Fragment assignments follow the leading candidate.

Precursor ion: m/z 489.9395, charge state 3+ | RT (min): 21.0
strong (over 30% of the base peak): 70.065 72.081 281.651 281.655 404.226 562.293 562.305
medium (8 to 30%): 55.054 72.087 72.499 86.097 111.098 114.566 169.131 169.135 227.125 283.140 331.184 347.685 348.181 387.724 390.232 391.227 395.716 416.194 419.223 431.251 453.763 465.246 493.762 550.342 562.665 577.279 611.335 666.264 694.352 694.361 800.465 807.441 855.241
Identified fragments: none made
Rank 1: no peptide assigned
Measured neutral mass: 1466.797 Da

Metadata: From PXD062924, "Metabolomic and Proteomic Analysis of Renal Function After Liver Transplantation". The sample originates from Homo sapiens. Proteolytic enzyme: trypsin. The fragments were produced by CID.